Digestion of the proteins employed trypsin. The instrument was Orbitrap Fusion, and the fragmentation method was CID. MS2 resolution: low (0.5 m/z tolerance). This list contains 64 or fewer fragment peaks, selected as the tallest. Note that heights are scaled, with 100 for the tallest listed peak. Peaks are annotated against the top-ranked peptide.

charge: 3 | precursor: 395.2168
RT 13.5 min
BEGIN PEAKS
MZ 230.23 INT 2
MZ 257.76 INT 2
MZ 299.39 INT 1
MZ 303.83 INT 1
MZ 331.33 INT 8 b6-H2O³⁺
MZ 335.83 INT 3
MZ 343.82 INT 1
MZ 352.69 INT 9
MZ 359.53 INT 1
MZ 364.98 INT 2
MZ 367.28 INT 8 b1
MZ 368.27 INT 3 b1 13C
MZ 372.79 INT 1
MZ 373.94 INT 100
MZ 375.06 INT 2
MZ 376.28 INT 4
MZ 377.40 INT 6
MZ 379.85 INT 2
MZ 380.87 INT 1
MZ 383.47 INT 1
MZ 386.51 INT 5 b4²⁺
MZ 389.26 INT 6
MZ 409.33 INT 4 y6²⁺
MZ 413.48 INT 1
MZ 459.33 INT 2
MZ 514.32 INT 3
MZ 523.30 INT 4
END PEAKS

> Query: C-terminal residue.
R, that is, arginine.

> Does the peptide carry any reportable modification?
Yes, it has a TMT 6/10/11-plex tag on the N-terminus and oxidation on M2.

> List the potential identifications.
[TMT6plex]-HM[Oxidation]RTHTR [probable, 90%]